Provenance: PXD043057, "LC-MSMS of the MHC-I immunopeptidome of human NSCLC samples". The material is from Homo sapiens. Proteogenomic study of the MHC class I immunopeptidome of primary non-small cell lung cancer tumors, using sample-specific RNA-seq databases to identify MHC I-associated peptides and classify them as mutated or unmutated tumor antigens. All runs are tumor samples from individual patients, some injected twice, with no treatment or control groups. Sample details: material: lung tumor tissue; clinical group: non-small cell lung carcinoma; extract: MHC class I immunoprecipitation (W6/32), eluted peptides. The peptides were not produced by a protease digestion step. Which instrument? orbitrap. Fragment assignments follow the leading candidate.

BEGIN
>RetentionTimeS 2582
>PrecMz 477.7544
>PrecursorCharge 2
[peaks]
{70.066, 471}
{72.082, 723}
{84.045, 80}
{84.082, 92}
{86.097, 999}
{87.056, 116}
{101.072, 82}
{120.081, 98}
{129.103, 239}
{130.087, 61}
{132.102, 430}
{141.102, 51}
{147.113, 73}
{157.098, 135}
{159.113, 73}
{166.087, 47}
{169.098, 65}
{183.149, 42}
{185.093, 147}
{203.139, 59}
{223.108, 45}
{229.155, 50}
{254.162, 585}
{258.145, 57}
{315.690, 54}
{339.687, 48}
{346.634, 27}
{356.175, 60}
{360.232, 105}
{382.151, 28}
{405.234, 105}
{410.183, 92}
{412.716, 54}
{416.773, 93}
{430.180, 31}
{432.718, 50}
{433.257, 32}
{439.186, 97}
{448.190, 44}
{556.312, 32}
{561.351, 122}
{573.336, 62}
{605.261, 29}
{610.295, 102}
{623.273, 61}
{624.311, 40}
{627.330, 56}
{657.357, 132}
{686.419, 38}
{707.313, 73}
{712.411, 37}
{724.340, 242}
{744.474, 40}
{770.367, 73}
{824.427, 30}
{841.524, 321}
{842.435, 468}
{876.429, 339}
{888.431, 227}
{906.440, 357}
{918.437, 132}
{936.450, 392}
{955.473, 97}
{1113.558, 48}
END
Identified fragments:
mz,ion
132.102,y(1)
610.295,b(6)
724.340,b(7)
707.313,b(7)-NH3
70.066,immonium P
72.082,immonium V
84.045,immonium Q-NH3
86.097,immonium L/I
87.056,immonium N
101.072,immonium Q
Putative peptide: VPNNGQNVL
Conf.: fairly high, 90%
Other possibilities: -
Theoretical neutral mass: 953.4930 Da; Precursor mass error: +1.3 ppm; Intensity explained: 36%; Cleavages seen: 3 of 8; Protein: Inositol 1,4,5-trisphosphate-gated calcium channel ITPR3 (ITPR3, Q14573); Taxon: Homo sapiens; Residues the ladder does not order: V1-Q6